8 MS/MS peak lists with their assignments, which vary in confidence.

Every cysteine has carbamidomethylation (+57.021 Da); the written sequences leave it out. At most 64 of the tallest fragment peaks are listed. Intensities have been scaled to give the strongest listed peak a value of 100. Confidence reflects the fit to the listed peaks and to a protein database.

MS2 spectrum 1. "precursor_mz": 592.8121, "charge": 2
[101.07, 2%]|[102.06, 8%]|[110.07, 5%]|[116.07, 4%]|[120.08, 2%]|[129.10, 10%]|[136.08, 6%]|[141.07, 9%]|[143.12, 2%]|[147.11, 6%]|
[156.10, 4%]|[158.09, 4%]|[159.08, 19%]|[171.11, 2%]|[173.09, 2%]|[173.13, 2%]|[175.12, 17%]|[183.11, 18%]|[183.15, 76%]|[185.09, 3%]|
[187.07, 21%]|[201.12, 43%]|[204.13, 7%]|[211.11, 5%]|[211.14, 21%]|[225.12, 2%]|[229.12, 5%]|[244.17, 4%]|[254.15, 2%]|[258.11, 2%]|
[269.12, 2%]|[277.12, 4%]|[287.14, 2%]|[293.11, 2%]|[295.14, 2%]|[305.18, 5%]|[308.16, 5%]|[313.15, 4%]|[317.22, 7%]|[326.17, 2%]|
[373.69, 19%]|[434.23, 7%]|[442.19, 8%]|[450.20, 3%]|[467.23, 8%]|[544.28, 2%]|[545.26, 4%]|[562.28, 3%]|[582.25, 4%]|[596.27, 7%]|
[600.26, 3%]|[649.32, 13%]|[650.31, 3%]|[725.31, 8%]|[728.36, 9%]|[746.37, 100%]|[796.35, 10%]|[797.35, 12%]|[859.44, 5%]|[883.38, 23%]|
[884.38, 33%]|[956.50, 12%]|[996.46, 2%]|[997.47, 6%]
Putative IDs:
1. EVPLPSQEGTK [0.99]
Monoisotopic mass: 1183.6085 Da
Intensity explained: 42%
Cleavages seen: 8 of 10
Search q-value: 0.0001
Protein's organism: Neurospora crassa
Annotated peaks: 101.07 (imm. Q) | 102.06 (a1) | 129.10 (y1-H2O) | 147.11 (y1) | 201.12 (a2) | 211.11 (b2-H2O) | 229.12 (b2) | 295.14 (internal-PSQ-H2O) | 305.18 (y3) | 308.16 (b3-H2O) | 313.15 (internal-PSQ) | 326.17 (b3) | 373.69 (y7++) | 434.23 (y4) | 442.19 (internal-PSQE) | 544.28 (y5-H2O) | 545.26 (y5-NH3) | 562.28 (y5) | 600.26 (internal-PSQEGT) | 649.32 (y6) | 728.36 (y7-H2O) | 746.37 (y7) | 956.50 (y9)

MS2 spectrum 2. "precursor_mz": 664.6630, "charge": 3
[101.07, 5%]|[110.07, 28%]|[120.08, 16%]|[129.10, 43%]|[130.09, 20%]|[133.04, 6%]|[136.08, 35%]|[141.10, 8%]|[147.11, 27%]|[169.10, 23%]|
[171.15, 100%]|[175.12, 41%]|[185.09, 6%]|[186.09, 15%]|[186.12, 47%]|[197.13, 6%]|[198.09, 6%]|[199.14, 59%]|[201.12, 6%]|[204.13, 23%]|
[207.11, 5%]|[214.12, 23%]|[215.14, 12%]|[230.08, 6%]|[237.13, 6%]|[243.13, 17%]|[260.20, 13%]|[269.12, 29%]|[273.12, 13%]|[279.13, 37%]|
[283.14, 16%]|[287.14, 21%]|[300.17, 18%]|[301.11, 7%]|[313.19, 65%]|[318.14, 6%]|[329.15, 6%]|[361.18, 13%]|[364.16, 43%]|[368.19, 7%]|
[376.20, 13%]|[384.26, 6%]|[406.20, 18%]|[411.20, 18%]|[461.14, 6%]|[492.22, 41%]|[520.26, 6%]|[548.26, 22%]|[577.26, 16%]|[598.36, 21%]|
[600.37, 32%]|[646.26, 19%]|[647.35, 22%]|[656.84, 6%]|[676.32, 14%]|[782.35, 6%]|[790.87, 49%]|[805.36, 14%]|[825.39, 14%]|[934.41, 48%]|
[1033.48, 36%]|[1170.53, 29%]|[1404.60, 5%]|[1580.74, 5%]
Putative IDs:
1. VVNVPANQHVEEVSEGER [0.99]
Monoisotopic mass: 1990.9708 Da
Intensity explained: 54%
Cleavages seen: 11 of 17
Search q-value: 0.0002
Protein's organism: Neurospora crassa
Annotated peaks: 101.07 (imm. Q) | 110.07 (imm. H) | 141.10 (internal-PA-CO) | 169.10 (internal-PA) | 171.15 (a2) | 175.12 (y1) | 186.09 (internal-AN) | 186.12 (internal-VN-CO) | 197.13 (internal-VP) | 199.14 (b2) | 214.12 (internal-VN) | 237.13 (internal-HV) | 283.14 (internal-PAN) | 287.14 (y2-NH3) | 313.19 (b3) | 361.18 (y3) | 411.20 (internal-PANQ) | 548.26 (internal-PANQH) | 577.26 (y5) | 676.32 (y6) | 782.35 (y14-NH3++) | 790.87 (y14++) | 805.36 (y7) | 934.41 (y8) | 1033.48 (y9) | 1170.53 (y10) | 1580.74 (y14)

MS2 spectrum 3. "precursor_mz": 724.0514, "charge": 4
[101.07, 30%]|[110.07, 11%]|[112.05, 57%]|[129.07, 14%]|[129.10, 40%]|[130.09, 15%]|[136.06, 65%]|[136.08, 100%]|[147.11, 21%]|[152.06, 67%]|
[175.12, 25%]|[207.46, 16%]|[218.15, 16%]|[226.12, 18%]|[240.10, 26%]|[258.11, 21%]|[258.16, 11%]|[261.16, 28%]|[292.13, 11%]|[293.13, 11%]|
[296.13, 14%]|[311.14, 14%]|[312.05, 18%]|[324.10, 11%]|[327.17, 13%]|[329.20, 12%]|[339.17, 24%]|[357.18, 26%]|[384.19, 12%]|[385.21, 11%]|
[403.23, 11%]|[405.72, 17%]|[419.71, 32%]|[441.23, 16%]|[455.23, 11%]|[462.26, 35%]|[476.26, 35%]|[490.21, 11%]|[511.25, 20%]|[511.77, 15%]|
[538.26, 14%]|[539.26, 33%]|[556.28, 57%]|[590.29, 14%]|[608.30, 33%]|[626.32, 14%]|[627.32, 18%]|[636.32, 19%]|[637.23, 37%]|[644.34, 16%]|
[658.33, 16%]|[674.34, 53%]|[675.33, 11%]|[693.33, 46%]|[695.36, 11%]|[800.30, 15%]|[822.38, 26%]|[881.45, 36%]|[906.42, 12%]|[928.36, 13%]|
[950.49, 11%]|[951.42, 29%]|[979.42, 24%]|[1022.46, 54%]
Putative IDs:
1. TRS[Phospho]PDYQQQYESTRS[Phospho]PDYQNAAK [0.50]
2. TRS[Phospho]PDYQQQYES[Phospho]TRSPDYQNAAK [0.20]
3. TRS[Phospho]PDYQQQY[Phospho]ESTRSPDYQNAAK [0.10]
4. TRS[Phospho]PDYQQQYEST[Phospho]RSPDYQNAAK [0.05]
The doubt is over which residue is modified.
Protein's organism: Neurospora crassa
Annotated peaks under the best match: 101.07 (imm. Q) | 129.10 (y1-H2O) | 130.09 (y1-NH3) | 136.08 (imm. Y) | 147.11 (y1) | 218.15 (y2) | 258.16 (b2) | 327.17 (b3-H3PO4) | 339.17 (y6-NH3++) | 403.23 (y4) | 539.26 (b5-H3PO4) | 637.23 (b5) | 800.30 (b6) | 928.36 (b7)

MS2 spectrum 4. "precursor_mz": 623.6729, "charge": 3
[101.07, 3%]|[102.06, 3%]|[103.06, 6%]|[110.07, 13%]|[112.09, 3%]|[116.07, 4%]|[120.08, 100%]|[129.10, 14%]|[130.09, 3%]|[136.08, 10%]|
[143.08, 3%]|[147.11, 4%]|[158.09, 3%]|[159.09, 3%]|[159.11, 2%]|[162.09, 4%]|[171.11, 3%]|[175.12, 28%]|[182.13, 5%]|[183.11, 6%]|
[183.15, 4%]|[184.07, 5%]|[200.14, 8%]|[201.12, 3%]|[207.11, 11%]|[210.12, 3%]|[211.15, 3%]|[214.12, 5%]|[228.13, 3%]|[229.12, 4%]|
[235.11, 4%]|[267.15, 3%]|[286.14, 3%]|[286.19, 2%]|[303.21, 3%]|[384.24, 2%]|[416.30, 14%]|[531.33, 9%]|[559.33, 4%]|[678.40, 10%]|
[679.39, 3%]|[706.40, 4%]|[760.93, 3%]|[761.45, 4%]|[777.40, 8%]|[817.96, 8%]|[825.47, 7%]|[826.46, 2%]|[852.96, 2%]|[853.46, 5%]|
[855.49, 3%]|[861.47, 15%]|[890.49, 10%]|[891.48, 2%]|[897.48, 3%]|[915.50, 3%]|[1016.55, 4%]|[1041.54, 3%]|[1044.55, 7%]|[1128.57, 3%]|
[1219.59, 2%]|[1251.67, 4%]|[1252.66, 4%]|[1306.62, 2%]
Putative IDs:
1. FSNLRPLSEFFDIKR [0.99]
Monoisotopic mass: 1867.9945 Da
Intensity explained: 65%
Cleavages seen: 12 of 14
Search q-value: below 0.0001
Protein's organism: Neurospora crassa
Annotated peaks: 102.06 (imm. E) | 112.09 (imm. R-NH3) | 120.08 (imm. F) | 158.09 (y1-NH3) | 175.12 (y1) | 183.11 (internal-LS-H2O) | 183.15 (internal-PL-CO) | 200.14 (y3-NH3++) | 201.12 (internal-LS) | 207.11 (a2) | 211.15 (internal-PL) | 228.13 (internal-NL) | 229.12 (internal-DI) | 235.11 (b2) | 286.19 (y2-NH3) | 303.21 (y2) | 384.24 (internal-NLR) | 416.30 (y3) | 531.33 (y4) | 678.40 (y5) | 760.93 (y12++) | 817.96 (y13++) | 825.47 (y6) | 852.96 (y14-NH3++) | 853.46 (y14-NH3++ 13C) | 861.47 (y14++) | 915.50 (b8) | 1016.55 (a9) | 1041.54 (y8) | 1044.55 (b9) | 1251.67 (y10)

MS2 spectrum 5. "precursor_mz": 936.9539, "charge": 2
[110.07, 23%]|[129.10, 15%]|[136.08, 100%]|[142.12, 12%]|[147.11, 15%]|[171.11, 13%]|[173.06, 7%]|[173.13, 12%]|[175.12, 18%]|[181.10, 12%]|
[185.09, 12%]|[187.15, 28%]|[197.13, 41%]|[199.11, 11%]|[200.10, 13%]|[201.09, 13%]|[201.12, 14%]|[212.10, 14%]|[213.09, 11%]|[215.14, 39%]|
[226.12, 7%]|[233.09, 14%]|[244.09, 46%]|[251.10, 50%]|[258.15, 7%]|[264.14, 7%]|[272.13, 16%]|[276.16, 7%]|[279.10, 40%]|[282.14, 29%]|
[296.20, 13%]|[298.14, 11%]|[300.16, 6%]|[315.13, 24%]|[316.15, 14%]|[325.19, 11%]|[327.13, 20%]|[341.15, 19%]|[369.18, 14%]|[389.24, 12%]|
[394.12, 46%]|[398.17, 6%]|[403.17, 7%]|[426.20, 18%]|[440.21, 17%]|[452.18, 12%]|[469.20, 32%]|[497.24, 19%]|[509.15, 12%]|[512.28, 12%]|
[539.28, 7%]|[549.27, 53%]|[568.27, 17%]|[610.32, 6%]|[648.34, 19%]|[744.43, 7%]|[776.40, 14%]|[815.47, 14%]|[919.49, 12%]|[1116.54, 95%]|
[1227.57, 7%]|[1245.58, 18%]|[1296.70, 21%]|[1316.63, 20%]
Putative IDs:
1. LTVDGAAEPNEQVCLEK [0.99]
Monoisotopic mass: 1871.8935 Da
Intensity explained: 46%
Cleavages seen: 10 of 16
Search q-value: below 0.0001
Protein's organism: Neurospora crassa
Annotated peaks: 129.10 (y1-H2O) | 147.11 (y1) | 187.15 (a2) | 197.13 (b2-H2O) | 200.10 (internal-GAA) | 215.14 (b2) | 244.09 (internal-DGA) | 258.15 (y2-H2O) | 272.13 (internal-VDG) | 276.16 (y2) | 296.20 (b3-H2O) | 298.14 (internal-AEP) | 315.13 (internal-DGAA) | 316.15 (internal-TVD) | 341.15 (internal-EPN) | 369.18 (internal-AAEP) | 389.24 (y3) | 403.17 (internal-CLE) | 539.28 (b6-H2O) | 549.27 (y4) | 568.27 (internal-PNEQV) | 610.32 (b7-H2O) | 648.34 (y5) | 776.40 (y6) | 1116.54 (y9) | 1227.57 (y10-H2O) | 1245.58 (y10) | 1316.63 (y11)

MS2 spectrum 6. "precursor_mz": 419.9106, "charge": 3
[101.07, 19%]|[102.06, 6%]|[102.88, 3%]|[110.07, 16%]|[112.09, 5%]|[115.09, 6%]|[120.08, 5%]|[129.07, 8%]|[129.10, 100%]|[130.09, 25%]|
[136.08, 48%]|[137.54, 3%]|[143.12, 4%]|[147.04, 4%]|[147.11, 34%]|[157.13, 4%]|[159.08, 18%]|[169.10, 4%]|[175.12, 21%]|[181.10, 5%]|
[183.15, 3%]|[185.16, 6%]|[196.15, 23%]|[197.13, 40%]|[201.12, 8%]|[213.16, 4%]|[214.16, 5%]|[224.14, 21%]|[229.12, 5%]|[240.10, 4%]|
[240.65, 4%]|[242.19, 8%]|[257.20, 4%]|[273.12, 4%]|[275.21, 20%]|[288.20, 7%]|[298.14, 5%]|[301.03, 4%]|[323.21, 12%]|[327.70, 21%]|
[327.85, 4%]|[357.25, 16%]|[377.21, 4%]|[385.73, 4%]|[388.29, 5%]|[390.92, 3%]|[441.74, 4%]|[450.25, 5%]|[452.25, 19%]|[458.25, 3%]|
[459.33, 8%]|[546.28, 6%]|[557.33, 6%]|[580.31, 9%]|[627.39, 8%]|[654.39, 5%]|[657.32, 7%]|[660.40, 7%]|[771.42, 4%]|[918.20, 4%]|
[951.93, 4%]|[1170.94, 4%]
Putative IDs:
1. QLVEQNSALKK [0.99]
Monoisotopic mass: 1256.7089 Da
Intensity explained: 44%
Cleavages seen: 4 of 10
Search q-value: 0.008
Protein's organism: Neurospora crassa
Annotated peaks: 101.07 (a1) | 102.06 (imm. E) | 129.10 (y1-H2O) | 130.09 (y1-NH3) | 147.11 (y1) | 214.16 (a2) | 224.14 (b2-H2O) | 257.20 (y2-H2O) | 273.12 (internal-NSA) | 275.21 (y2) | 323.21 (b3-H2O) | 385.73 (y7-H2O++) | 388.29 (y3) | 450.25 (y8-H2O++) | 452.25 (b4-H2O) | 459.33 (y4) | 580.31 (b5-H2O)

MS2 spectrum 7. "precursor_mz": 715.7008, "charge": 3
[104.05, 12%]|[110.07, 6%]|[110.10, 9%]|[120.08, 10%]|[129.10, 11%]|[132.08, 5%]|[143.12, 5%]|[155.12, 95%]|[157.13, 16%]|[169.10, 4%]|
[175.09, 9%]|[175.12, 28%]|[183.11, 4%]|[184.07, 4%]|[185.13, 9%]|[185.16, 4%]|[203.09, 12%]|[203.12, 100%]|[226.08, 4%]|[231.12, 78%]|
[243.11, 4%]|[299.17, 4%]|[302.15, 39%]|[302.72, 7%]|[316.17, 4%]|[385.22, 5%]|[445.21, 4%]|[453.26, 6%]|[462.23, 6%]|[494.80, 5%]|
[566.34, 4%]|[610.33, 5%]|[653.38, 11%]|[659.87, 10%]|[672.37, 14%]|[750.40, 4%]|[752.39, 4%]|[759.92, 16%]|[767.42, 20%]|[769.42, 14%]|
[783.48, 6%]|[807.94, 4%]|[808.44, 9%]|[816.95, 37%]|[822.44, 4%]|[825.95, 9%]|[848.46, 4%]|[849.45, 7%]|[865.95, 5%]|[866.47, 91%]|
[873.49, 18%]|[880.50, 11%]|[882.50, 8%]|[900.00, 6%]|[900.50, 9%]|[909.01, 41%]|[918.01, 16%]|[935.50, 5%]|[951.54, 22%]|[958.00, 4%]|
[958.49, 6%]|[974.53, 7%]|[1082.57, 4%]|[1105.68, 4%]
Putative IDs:
1. VMALNSIVRQS[Phospho]PPPITGER [0.99]
Monoisotopic mass: 2144.0813 Da
Intensity explained: 62%
Cleavages seen: 8 of 18
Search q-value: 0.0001
Protein's organism: Neurospora crassa
Annotated peaks: 104.05 (imm. M) | 157.13 (internal-AL-CO) | 175.12 (y1) | 185.13 (internal-AL) | 203.12 (a2) | 231.12 (b2) | 299.17 (internal-ALN) | 302.15 (b3) | 316.17 (internal-MAL) | 385.22 (y7++) | 445.21 (y4-NH3) | 462.23 (y4) | 610.33 (y11-H3PO4++) | 659.87 (y12-H3PO4++) | 672.37 (y6) | 752.39 (y7-NH3) | 759.92 (y14-H3PO4++) | 769.42 (y7) | 816.95 (y15-H3PO4++) | 848.46 (y8-H2O) | 849.45 (y8-NH3) | 865.95 (y15++) | 866.47 (y8) | 873.49 (y16-H3PO4++) | 909.01 (y17-H3PO4++) | 935.50 (y9-H3PO4) | 958.00 (y17++) | 974.53 (y18-H3PO4++)

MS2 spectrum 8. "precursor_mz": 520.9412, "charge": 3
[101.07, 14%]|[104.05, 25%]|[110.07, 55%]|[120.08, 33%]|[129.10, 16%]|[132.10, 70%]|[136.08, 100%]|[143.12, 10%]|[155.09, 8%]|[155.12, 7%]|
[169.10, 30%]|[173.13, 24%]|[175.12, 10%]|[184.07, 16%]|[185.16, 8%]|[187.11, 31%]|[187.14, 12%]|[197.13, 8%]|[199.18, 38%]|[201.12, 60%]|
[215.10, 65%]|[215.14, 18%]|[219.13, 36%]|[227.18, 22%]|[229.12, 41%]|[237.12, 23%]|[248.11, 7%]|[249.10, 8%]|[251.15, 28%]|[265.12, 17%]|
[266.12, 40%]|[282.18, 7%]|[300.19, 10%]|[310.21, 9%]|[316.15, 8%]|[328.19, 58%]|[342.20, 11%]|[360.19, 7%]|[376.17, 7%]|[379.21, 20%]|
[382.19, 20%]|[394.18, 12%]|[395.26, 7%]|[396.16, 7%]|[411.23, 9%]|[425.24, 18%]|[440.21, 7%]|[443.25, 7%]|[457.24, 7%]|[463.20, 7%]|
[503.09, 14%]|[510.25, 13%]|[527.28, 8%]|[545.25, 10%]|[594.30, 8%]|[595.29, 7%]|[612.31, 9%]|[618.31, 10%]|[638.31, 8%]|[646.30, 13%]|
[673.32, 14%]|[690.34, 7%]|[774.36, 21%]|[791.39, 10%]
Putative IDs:
1. VDLLTYMLHQQSL [0.99]
Monoisotopic mass: 1559.8018 Da
Intensity explained: 71%
Cleavages seen: 6 of 12
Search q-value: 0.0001
Protein's organism: Neurospora crassa
Annotated peaks: 101.07 (imm. Q) | 104.05 (imm. M) | 110.07 (imm. H) | 132.10 (y1) | 136.08 (imm. Y) | 187.11 (a2) | 187.14 (internal-LT-CO) | 197.13 (internal-LT-H2O) | 199.18 (internal-LL-CO) | 201.12 (y2-H2O) | 215.10 (b2) | 215.14 (internal-LT) | 219.13 (y2) | 227.18 (internal-LL) | 229.12 (internal-DL) | 237.12 (internal-TY-CO) | 251.15 (internal-LH) | 265.12 (internal-TY) | 266.12 (internal-HQ) | 300.19 (a3) | 328.19 (b3) | 342.20 (internal-DLL) | 379.21 (internal-LHQ) | 382.19 (internal-MLH) | 394.18 (internal-HQQ) | 396.16 (internal-TYM) | 443.25 (internal-DLLT) | 457.24 (y4-H2O) | 510.25 (y8++) | 545.25 (internal-YMLH) | 594.30 (y5-H2O) | 595.29 (y5-NH3) | 612.31 (y5)

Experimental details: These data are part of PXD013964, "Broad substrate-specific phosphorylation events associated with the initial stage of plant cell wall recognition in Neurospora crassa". The specimen is from Neurospora crassa. Protease for the digest: trypsin. Instrument used: Q Exactive.